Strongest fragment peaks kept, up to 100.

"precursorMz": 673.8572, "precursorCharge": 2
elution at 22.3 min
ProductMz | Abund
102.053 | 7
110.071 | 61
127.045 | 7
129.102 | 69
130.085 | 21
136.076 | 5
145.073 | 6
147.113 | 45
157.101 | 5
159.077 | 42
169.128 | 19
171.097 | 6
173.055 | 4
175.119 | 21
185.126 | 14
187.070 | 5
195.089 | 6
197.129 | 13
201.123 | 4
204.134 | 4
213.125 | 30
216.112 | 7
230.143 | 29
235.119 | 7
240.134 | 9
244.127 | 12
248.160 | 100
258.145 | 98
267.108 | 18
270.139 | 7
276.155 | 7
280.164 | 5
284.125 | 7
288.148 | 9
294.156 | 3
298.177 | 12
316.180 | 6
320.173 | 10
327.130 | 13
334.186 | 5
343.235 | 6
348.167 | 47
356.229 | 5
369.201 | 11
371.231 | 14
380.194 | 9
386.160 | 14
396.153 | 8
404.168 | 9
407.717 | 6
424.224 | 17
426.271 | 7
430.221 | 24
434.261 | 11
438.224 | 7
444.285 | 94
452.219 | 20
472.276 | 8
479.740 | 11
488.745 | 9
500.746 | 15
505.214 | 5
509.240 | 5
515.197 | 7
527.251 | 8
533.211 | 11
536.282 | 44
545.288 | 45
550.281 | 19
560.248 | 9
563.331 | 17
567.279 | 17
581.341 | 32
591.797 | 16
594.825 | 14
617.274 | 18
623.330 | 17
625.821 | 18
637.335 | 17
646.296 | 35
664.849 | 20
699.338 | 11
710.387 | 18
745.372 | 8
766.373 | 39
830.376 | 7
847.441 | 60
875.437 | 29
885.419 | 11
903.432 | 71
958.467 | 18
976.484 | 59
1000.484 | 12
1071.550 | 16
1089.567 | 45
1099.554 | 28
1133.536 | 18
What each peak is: Imm-H at 110.071; y1-H2O at 129.102; y1-NH3 at 130.085; y1 at 147.113; b2 at 159.077; internal-PV at 197.129; internal-VT at 201.123; internal-HP at 235.119; b3-H2O at 240.134; y2 at 248.160; b3 at 258.145; internal-EH at 267.108; internal-PVT-H2O at 280.164; internal-PVT at 298.177; internal-HPV at 334.186; a4 at 343.235; b4 at 371.231; internal-IEH at 380.194; internal-HEH-H2O at 386.160; internal-EHE at 396.153; internal-HEH at 404.168; y7 2+ at 424.224; y4-H2O at 426.271; y4 at 444.285; b8 2+ at 452.219; y8-H2O 2+ at 479.740; y8 2+ at 488.745; b9 2+ at 500.746; internal-EHEH at 533.211; y9-H2O 2+ at 536.282; y9 2+ at 545.288; b10 2+ at 550.281; y5-H2O at 563.331; y5 at 581.341; b11-H2O 2+ at 591.797; y10 2+ at 594.825; y11 2+ at 623.330; b6 at 637.335; p-H2O 2+ at 664.849; y6 at 710.387; b7 at 766.373; y7 at 847.441; a8 at 875.437; b8-H2O at 885.419; b8 at 903.432; y8-H2O at 958.467; y8 at 976.484; b9 at 1000.484; y9-H2O at 1071.550; y9 at 1089.567; b10 at 1099.554
Proposed peptides: {"TGVIEHEHPVTK": "99%"}
Calculated monoisotopic mass: 1345.6990 Da; Intensity explained: 72%; Bond coverage: 11 of 11; Source protein: DAB adaptor protein 2 (DAB2, A0A8V0YMC5); Stretches of unproven order: none

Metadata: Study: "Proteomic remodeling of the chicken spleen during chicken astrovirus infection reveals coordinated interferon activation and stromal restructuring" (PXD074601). Taxon: Gallus gallus. Experimental condition: strain: specific-pathogen-free White Leghorn; material: spleen; time: 4 days post-infection. Digestion protease: trypsin. The mass spectrometer was Q Exactive.